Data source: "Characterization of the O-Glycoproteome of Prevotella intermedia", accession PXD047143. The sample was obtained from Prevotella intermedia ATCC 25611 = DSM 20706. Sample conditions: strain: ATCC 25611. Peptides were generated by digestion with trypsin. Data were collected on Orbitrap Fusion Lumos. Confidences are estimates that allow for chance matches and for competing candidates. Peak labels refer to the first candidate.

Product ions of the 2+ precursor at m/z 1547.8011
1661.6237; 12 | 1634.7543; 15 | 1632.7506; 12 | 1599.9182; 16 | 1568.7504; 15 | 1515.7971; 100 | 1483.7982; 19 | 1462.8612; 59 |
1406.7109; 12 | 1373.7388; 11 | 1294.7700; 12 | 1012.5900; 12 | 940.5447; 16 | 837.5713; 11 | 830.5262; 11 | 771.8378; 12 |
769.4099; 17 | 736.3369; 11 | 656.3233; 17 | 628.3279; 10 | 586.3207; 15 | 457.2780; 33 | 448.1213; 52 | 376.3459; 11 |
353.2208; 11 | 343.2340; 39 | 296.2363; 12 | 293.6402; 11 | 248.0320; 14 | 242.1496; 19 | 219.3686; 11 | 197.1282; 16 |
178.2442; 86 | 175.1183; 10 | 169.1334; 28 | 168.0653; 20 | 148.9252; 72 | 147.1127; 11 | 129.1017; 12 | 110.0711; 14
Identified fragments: 147.1127 = y1 +K | 343.2340 = y3 +PV | 457.2780 = y4 +N | 586.3207 = y5 +E | 940.5447 = y9 | 1294.7700 = y13 | 1462.8612 = y15 +PA | 1599.9182 = y16 +H | 656.3233 = b7 | 769.4099 = b8 +I | 1632.7506 = b15 | 129.1017 = y1-18 | 1568.7504 = b15-64 | 628.3279 = a7 | 1515.7971 = parent-64(2+) | 242.1496 = int(IGA) | 110.0711 = imm(H)
Proposed peptide: VADEIGAIFM[+15.9949]VDM[+15.9949]AHPAGLIAAGLLENPVK (90%)
PTMs: oxidation on M10 and oxidation on M13
Formula: C138H224N34O42S2
Matched intensity: 47%
Bonds covered: 10 of 29
Protein: Serine hydroxymethyltransferase (glyA, A0A2G8I1R4)
Residues: 182-211
Protein's organism: Prevotella intermedia
Order not fixed by the main ion series: V1-A7, F9-A14, P16-A17, G18-A21, A22-L25, P28-V29